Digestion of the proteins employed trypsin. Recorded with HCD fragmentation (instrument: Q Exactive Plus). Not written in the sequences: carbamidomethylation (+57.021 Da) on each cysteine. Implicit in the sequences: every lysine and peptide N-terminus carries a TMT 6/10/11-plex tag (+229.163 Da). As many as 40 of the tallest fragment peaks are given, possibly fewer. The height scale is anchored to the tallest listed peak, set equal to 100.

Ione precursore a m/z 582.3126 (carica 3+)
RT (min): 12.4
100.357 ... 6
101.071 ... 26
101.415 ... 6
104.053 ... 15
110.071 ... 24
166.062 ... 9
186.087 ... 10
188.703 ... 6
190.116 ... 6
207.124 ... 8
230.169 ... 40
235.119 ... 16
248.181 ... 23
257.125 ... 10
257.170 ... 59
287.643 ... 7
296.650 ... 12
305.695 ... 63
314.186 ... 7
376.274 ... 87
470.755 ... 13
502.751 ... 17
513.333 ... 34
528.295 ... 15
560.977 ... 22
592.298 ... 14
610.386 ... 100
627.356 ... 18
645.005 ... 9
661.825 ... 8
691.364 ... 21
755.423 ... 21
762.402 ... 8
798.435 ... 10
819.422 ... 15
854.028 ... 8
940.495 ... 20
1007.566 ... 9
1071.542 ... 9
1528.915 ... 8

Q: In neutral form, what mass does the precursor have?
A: Result 1743.916 Da; calc: (m/z − 1.00728) × 3.

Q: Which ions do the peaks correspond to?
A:
y1: 376.27
y2: 513.33
y2 2+: 257.17
y3: 610.39
y3 2+: 305.70
y5: 798.44
b4: 592.30
b5: 691.36
b6: 819.42
b4-CH4SO: 528.30
b6-CH4SO: 755.42
b8-CH4SO: 940.50
b9-CH4SO: 1071.54
prec-CH4SO 3+: 560.98
int QG: 186.09
int PH-CO: 207.12
int PH: 235.12
int QQ: 257.13
immonium Q: 101.07
immonium M: 104.05
immonium H: 110.07
intact tag: 230.17

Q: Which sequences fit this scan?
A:
1) GM[+15.9949]GTVQQGMPHK - 99%

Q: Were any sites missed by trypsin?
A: There are none.